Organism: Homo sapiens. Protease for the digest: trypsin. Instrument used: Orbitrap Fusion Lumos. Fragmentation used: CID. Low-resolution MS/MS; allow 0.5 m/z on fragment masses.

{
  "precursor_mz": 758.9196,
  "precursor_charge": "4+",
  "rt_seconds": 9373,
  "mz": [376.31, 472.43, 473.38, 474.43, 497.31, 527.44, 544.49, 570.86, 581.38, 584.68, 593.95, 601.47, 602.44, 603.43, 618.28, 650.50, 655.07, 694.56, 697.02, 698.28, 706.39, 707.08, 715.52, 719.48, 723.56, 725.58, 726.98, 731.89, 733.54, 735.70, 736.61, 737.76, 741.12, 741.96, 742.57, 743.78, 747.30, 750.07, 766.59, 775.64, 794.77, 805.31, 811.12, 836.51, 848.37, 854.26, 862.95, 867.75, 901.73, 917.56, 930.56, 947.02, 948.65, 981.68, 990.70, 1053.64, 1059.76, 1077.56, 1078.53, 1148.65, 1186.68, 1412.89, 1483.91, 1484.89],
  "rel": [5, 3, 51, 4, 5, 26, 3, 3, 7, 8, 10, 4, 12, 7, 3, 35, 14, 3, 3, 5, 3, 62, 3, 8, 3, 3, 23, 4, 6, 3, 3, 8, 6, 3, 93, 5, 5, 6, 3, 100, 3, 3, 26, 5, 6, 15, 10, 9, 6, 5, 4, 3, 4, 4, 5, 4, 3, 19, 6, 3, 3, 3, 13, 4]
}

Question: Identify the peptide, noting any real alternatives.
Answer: (+229.16)-ADTTTPTPTAILAPGSPASPPGSLEPK(+229.16), very strong

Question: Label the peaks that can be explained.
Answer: y1 (376.31); y2 (473.38); y3 (602.44); y4 (715.52); y8 (1053.64); y8^2 (527.44); y11^2 (655.07); y13^2 (726.98); y14^2 (775.64); y15^2 (811.12); y16^2 (867.75); b4 (618.28); b5 (719.48); b7 (917.56); b10 (1186.68); b10^2 (593.95); b11^2 (650.50); b12 (1412.89); b12^2 (707.08); b13 (1483.91); b13^2 (742.57); b16^2 (862.95); b19^2 (990.70); b16-H2O^2 (854.26); y2 13C (474.43); b13 13C (1484.89)